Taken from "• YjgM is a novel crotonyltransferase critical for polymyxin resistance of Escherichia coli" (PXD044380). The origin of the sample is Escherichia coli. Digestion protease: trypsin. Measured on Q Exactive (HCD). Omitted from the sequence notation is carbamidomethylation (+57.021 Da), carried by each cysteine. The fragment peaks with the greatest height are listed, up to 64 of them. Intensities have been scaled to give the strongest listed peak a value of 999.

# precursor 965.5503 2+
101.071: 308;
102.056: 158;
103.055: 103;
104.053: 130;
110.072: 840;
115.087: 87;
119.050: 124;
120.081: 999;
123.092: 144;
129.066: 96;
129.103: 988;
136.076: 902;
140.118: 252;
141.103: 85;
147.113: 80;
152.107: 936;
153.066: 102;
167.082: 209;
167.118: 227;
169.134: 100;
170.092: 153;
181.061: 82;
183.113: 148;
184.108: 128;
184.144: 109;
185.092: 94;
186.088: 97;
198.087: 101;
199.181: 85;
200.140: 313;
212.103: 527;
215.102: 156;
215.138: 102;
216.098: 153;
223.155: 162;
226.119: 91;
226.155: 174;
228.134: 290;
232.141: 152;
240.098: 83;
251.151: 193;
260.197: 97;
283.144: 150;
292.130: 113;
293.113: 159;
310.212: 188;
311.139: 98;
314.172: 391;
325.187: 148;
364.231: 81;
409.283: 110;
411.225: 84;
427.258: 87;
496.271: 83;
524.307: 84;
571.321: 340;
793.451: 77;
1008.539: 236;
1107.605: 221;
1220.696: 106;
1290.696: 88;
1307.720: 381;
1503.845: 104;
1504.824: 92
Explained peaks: 147.11 (y1 +K), 260.20 (y2 +L), 793.45 (y6), 1008.54 (y8 +NT), 1107.61 (y9 +V), 1220.70 (y10 +L), 1307.72 (y11 +S), 1503.85 (y12 +K(+68.03)), 215.10 (b2 +VD), 314.17 (b3 +V), 427.26 (b4 +L), 129.10 (y1-H2O), 1290.70 (y11-NH3), 409.28 (VLK(+68.03) internal), 524.31 (DVLK(+68.03) internal), 101.07 (immonium Q), 102.06 (immonium E), 136.08 (immonium Y)
Call: VDVLK(+68.03)SLVNTYQEILK (confidence 99%)
Modifications: crotonylation on K5
Elemental formula: C89H148N20O27
Precursor mass error: +2.0 ppm
Share of listed intensity explained: 33%
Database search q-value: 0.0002
Organism: Escherichia coli
Measured neutral mass: 1929.086 Da
Order taken from the database: V1-D2, N9-T10, Y11-I14